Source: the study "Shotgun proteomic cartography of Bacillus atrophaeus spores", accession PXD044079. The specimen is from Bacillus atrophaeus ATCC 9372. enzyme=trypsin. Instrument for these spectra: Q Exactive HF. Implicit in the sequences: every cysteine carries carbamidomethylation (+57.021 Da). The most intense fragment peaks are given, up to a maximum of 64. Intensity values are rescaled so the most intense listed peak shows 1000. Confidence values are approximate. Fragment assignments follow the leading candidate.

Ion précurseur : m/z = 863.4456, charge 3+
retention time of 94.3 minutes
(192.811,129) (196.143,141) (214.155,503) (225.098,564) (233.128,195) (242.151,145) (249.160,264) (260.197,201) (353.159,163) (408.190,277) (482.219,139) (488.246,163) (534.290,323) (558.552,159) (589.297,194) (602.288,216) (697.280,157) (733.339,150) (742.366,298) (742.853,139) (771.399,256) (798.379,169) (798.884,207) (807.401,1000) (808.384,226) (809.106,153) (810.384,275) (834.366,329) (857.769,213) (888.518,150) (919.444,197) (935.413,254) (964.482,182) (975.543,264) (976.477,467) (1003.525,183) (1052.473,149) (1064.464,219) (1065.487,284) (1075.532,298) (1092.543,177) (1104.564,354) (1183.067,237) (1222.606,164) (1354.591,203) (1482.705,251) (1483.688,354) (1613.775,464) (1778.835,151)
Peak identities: 260.197 [y2]; 888.518 [y8]; 1003.525 [y9]; 1104.564 [y10]; 1613.775 [y15]; 807.401 [y15^2]; 1092.543 [y20^2]; 771.399 [y21^3]; 534.290 [b4]; 975.543 [b8]; 798.379 [y15-H2O^2]; 798.884 [y15-NH3^2]; 249.160 [a2]; 857.769 [p-NH3^3]
Proposed peptides: {"YLKEQSIIPSMGHTDADSELLLK": "90%"}
Elemental formula: C114H186N28O38S
Calculated monoisotopic mass: 2587.3204 Da
Precursor mass error: -2.1 ppm
Explained intensity: 34%
Bond coverage: 8 of 22
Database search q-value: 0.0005
Protein: N-acetylglucosamine-6-phosphate deacetylase (BATR1942_15410, A0ABM5M1L3)
Position in protein: 190-212
Organism: Bacillus atrophaeus
Neutral mass: 2587.315 Da
Residues the ladder does not order: Y1-L2, Q5-I8, P9-H13, A16-L21, L22-K23